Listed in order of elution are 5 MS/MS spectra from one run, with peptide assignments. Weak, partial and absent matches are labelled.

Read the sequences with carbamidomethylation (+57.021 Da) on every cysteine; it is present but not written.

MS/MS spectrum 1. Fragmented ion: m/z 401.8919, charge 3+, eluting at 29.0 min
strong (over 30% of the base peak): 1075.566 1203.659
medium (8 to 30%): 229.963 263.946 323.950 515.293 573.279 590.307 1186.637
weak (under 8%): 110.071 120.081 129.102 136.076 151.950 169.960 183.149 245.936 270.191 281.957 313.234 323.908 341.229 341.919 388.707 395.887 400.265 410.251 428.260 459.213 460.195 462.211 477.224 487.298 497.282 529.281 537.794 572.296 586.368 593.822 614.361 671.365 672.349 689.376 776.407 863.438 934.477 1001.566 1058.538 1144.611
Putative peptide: RIASSQLTGLGT
Estimated confidence: leaning
Next best: n/a
Marked peaks: 689.376: y7; 776.407: y8; 863.438: y9; 934.477: y10; 270.191: b2; 341.229: b3; 428.260: b4; 515.293: b5; 671.365: y7-18; 672.349: y7-17; 410.251: b4-18; 497.282: b5-18; 313.234: a3; 400.265: a4; 487.298: a5; 395.887: precursor-18^3; 1203.659: precursor

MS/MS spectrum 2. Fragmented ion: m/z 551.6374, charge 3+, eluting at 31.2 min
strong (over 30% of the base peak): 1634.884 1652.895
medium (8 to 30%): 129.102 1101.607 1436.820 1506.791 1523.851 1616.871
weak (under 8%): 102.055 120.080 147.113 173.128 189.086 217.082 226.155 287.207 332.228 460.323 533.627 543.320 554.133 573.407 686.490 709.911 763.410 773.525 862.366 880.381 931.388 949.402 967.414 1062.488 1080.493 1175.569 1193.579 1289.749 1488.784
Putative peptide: ESFTRGSDSLIKGKK
Estimated confidence: confident
Next best: n/a
Mods: none; Monoisotopic mass: 1651.8893 Da; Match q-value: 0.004; Residues whose order the peaks leave open: T4-D8, G13-K14
Marked peaks: 147.113: y1; 332.228: y3; 460.323: y4; 573.407: y5; 287.207: y5^2; 686.490: y6; 773.525: y7; 1289.749: y12; 1436.820: y13; 1523.851: y14; 217.082: b2; 880.381: b8; 967.414: b9; 1080.493: b10; 1193.579: b11; 1506.791: b14; 129.102: y1-18; 709.911: y13-18^2; 862.366: b8-18; 949.402: b9-18; 1062.488: b10-18; 1175.569: b11-18; 1488.784: b14-18; 102.055: a1; 189.086: a2; 1652.895: precursor; 120.080: immonium F

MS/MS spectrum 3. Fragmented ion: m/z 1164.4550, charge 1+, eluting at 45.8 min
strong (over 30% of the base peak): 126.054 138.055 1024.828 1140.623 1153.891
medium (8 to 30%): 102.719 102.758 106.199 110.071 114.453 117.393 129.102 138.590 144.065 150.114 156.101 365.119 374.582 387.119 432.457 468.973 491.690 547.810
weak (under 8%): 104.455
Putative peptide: KPYHCNECG
Estimated confidence: tentative
Next best: n/a
Marked peaks: 365.119: y3; 110.071: immonium H

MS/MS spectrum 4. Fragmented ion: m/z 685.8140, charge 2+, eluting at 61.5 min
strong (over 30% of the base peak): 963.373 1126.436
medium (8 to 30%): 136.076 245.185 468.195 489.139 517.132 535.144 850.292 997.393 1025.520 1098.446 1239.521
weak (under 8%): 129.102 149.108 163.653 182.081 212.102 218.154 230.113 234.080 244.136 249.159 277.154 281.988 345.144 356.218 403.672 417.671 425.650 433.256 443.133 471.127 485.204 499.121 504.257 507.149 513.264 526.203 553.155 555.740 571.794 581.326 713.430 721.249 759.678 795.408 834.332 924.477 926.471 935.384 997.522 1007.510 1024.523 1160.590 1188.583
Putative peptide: none found

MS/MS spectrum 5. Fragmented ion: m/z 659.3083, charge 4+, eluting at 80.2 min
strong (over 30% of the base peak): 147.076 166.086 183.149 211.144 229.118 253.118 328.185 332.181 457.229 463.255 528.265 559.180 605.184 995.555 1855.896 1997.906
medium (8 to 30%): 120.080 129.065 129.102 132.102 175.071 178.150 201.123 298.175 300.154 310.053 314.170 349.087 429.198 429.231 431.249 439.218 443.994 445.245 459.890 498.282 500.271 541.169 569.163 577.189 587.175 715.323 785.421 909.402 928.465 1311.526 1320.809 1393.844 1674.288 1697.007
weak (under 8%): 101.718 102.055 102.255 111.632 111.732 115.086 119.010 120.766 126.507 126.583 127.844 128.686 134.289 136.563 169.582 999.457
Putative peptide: no confident match

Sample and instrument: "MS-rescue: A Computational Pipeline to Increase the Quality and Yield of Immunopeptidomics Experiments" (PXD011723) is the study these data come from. Sample: Homo sapiens. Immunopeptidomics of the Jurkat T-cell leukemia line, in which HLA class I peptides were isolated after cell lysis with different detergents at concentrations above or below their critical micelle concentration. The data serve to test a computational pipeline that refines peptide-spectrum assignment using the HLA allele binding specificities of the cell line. Detergent lysis, W6/32 anti-HLA class I immunoprecipitation, acid elution, reversed-phase prefractionation pooled into two fractions (odd/even), nano-UPLC-MS/MS on Orbitrap Fusion Lumos, unspecific cleavage, label-free. Enzyme: none (no digestion step). The instrument used was Orbitrap Fusion Lumos.